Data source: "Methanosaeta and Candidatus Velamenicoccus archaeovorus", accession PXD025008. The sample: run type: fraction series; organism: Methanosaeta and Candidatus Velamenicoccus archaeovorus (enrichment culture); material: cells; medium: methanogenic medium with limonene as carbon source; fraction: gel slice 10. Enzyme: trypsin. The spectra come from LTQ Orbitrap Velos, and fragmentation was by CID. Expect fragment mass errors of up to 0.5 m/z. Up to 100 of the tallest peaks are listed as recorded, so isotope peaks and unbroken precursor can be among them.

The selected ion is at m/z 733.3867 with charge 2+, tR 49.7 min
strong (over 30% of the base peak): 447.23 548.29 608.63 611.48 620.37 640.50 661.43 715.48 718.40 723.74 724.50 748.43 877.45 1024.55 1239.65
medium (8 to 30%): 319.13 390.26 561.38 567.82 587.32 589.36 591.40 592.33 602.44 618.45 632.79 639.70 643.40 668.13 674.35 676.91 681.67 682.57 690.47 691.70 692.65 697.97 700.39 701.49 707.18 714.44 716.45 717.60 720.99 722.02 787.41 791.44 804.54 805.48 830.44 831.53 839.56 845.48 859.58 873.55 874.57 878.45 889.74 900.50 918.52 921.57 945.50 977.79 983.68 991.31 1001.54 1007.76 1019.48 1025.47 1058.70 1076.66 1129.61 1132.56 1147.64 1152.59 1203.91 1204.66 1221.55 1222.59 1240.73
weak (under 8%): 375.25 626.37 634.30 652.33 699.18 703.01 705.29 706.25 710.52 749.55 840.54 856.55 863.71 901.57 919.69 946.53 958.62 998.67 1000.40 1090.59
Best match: LISQFESLTGAGSR - confident
Mods: none
Elemental formula: C63H104N18O22
Calculated monoisotopic mass: 1464.7573 Da
Precursor error: +1.1 ppm
Intensity explained: 57%
Neutral mass: 1464.759 Da
Residues whose order the peaks leave open: S13-R14
Fragment annotation:
y3: 319.13
y4: 390.26
y5: 447.23
y6: 548.29
a5: 561.38
b5: 589.36
y12^2+: 620.37
y7-18: 643.40
y7: 661.43
y13^2+: 676.91
a6: 690.47
b6-18: 700.39
b6-18 isotope: 701.49
b6: 718.40
prec-18^2+: 724.50
y8: 748.43
y8 isotope: 749.55
b7-18: 787.41
b7: 805.48
y9: 877.45
y9 isotope: 878.45
b8-18: 900.50
b8: 918.52
b8 isotope: 919.69
b9-18: 1001.54
b9: 1019.48
y10: 1024.55
y10 isotope: 1025.47
b10: 1076.66
b11-18: 1129.61
b11: 1147.64
y11: 1152.59
b12: 1204.66
y12: 1239.65
y12 isotope: 1240.73